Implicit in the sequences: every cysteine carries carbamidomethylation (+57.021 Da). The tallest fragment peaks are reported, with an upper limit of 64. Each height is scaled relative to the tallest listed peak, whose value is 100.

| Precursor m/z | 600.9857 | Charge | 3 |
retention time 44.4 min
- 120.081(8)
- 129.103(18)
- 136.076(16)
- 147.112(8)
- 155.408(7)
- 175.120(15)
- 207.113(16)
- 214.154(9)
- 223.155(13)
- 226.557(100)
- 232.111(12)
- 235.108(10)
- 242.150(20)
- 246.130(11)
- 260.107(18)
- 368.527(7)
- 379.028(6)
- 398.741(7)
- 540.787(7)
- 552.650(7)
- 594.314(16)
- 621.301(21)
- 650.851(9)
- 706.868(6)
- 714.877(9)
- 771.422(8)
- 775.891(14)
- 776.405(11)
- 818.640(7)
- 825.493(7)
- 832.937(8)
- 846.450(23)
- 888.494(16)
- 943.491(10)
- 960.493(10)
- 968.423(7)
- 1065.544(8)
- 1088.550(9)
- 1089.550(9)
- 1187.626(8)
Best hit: VCLQIVQNPKPYADR
ID confidence: 0.99
Formula: C79H129N23O23S; Theoretical neutral mass: 1799.9352 Da; Matched intensity: 33%; Bond coverage: 8 of 14; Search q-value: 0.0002; Residues the ladder does not order: V1-C2, L3-Q4, P9-K10, P11-D14
Peak assignments:
- 120.081(8) unassigned
- 129.103(18) unassigned
- 136.076(16) Y immonium
- 147.112(8) unassigned
- 155.408(7) unassigned
- 175.120(15) y(1)
- 207.113(16) unassigned
- 214.154(9) unassigned
- 223.155(13) unassigned
- 226.557(100) unassigned
- 232.111(12) a(2)
- 235.108(10) unassigned
- 242.150(20) unassigned
- 246.130(11) unassigned
- 260.107(18) b(2)
- 368.527(7) unassigned
- 379.028(6) unassigned
- 398.741(7) unassigned
- 540.787(7) unassigned
- 552.650(7) unassigned
- 594.314(16) y(10)²⁺
- 621.301(21) y(5)
- 650.851(9) y(11)²⁺
- 706.868(6) unassigned
- 714.877(9) unassigned
- 771.422(8) y(13)²⁺
- 775.891(14) unassigned
- 776.405(11) unassigned
- 818.640(7) unassigned
- 825.493(7) unassigned
- 832.937(8) unassigned
- 846.450(23) y(7)
- 888.494(16) unassigned
- 943.491(10) unassigned
- 960.493(10) y(8)
- 968.423(7) unassigned
- 1065.544(8) unassigned
- 1088.550(9) y(9)
- 1089.550(9) y(9) iso1
- 1187.626(8) y(10)

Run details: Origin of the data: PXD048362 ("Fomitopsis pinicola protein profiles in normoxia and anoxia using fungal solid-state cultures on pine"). The sample originates from Fomitopsis pinicola. Protease for the digest: trypsin. Spectra from Orbitrap Exploris 480.